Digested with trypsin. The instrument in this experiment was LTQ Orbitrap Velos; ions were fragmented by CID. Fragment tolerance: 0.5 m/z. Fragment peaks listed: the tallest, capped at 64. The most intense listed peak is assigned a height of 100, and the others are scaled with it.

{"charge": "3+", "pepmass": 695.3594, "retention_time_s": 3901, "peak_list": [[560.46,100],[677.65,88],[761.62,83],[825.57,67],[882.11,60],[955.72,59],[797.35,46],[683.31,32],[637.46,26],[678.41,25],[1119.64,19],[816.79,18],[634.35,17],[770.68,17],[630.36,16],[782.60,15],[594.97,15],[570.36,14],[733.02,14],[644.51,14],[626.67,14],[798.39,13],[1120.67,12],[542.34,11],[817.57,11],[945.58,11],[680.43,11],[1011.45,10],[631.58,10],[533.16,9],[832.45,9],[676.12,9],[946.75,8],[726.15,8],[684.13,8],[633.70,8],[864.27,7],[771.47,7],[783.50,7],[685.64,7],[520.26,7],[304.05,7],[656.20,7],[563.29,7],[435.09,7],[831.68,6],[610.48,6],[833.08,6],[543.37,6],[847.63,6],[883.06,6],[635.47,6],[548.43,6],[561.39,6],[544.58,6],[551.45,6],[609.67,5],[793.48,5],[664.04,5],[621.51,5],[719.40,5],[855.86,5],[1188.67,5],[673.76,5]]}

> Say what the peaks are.
520.26 is y4, 634.35 is y5 +N, 797.35 is y6 +Y, 1011.45 is y8 +DV, 570.36 is y9 2+ +K, 626.67 is y10 2+ +L, 683.31 is y11 2+ +L, 733.02 is y12 2+ +V, 761.62 is y13 2+ +G, 825.57 is y14 2+ +Q, 882.11 is y15 2+ +L, 637.46 is y16 3+ +F, 435.09 is b4, 563.29 is b5 +Q, 719.40 is b7 +GV, 832.45 is b8 +L, 945.58 is b9 +L, 1188.67 is b11 +KD, 594.97 is b11 2+, 644.51 is b12 2+ +V, 726.15 is b13 2+ +Y, 847.63 is b15 2+ +NE, 955.72 is y16 2+ or b17 2+, 635.47 is y5 isotope, 798.39 is y6 isotope, 946.75 is b9 isotope

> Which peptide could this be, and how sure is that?
SSFLQGVLLKDVYNESER (99%)

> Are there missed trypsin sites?
No cut occurred after K10, so the count is 1.